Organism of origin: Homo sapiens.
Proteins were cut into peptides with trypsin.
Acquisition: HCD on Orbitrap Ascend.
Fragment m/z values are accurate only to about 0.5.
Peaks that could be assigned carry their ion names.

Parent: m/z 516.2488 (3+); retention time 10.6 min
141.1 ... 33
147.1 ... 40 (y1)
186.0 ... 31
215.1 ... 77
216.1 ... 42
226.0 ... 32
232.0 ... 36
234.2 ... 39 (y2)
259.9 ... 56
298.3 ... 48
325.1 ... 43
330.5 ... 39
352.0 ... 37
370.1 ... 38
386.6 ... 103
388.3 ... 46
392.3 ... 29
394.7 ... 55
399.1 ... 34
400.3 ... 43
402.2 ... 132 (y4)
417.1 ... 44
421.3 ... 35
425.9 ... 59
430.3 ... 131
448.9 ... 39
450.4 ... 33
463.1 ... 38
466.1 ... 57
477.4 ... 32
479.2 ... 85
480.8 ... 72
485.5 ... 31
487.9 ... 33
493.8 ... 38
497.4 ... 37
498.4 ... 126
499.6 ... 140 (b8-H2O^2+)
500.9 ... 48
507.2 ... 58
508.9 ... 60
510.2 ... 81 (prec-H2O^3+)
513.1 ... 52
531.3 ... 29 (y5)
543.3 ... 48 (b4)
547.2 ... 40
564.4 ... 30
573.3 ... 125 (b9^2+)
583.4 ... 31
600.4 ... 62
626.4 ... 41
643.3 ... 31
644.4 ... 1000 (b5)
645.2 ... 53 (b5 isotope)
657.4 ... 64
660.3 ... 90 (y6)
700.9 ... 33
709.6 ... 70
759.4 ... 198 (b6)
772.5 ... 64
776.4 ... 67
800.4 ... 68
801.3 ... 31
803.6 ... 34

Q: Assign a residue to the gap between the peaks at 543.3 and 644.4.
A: The separation is 101.1, consistent with threonine (T) at residue mass 101.0.

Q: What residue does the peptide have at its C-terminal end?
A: Lysine [K].

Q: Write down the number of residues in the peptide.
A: 13 residues.

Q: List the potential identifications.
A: (+57.02)-AREETDKEEPASK (probable)

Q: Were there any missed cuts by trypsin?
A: Yes, 2: after R2 and K7.